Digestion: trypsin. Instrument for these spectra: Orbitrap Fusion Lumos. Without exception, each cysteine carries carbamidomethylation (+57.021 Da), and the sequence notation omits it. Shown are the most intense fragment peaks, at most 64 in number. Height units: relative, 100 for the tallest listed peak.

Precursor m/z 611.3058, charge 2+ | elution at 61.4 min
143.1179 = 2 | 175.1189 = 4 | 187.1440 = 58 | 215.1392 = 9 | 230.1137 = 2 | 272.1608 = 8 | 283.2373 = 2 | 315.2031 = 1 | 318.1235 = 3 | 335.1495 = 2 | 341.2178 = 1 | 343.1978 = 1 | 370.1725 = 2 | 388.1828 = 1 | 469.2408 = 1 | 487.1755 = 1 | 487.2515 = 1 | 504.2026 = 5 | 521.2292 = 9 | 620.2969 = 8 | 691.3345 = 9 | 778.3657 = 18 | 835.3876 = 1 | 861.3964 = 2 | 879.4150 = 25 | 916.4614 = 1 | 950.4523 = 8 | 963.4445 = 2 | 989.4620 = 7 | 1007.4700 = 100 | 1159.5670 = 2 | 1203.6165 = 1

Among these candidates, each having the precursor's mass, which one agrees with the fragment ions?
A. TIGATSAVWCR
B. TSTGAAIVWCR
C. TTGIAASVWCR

(A)

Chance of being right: 99%
Peaks accounted for:
mz,ion
1007.4700,y9
187.1440,a2
879.4150,y7
778.3657,y6
215.1392,b2
521.2292,y3
691.3345,y5
950.4523,y8
620.2969,y4
272.1608,b3
989.4620,y9-H2O
504.2026,y3-NH3
175.1189,y1
318.1235,y2-NH3
335.1495,y2
861.3964,y7-H2O
230.1137,int(GAT)
343.1978,b4
315.2031,a4